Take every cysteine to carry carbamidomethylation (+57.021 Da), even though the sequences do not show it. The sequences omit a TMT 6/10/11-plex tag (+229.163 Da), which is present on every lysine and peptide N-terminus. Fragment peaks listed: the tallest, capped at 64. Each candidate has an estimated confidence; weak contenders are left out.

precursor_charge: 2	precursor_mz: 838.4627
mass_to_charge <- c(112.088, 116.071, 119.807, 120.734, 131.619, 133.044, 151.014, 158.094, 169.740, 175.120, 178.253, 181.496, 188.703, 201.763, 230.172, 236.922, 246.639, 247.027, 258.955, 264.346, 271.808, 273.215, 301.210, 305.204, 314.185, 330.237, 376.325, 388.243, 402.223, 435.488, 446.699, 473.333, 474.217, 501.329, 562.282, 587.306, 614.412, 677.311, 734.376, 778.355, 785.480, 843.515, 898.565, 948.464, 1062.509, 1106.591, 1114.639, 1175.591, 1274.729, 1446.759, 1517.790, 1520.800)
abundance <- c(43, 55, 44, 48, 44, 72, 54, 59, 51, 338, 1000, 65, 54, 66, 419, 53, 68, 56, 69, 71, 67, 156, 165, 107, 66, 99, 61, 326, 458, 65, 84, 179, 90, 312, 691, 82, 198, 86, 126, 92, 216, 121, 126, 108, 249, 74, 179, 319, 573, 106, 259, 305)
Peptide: ASIINGITDACGVR
Confidence in the match: 99%
Precursor mass error: +10.9 ppm; Matched intensity: 51%; Bonds covered: 10 of 13; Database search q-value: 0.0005; Source protein: Aldehyde oxidase and xanthine dehydrogenase molybdopterin binding (Dhaf_3146, B8G1B6); Position in protein: 878-891; Taxon: Desulfitobacterium hafniense; Neutral mass: 1674.911 Da; Specificity: one end was not made by the enzyme; Residues whose order the peaks leave open: A10-V13
Peak assignments: Imm-R-NH3 112.088; Imm-C(cam) 133.044; y1-NH3+ 158.094; y1+ 175.120; whole tag 230.172; a1+ 273.215; b1+ 301.210; y3-NH3+ 314.185; b2+ 388.243; a3+ 473.333; y4-NH3+ 474.217; b3+ 501.329; y5+ 562.282; b4+ 614.412; y6+ 677.311; y7+ 778.355; b6+ 785.480; b7+ 898.565; y9+ 948.464; y10+ 1062.509; b9+ 1114.639; y11+ 1175.591

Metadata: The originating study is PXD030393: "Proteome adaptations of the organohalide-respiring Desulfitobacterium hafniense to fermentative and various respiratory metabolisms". The specimen is from Desulfitobacterium hafniense DCB-2. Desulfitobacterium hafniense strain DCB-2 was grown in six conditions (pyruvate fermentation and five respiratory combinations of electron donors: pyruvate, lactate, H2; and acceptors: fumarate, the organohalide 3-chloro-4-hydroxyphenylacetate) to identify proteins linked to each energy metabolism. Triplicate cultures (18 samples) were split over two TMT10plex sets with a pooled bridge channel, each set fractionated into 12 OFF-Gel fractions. Conditions of this sample: strain: DCB-2; material: cells; extract: OFF-Gel peptide fraction; fraction: 08. The peptides come from proteins digested with trypsin. Precursors were fragmented using HCD; instrument: Orbitrap Fusion Lumos.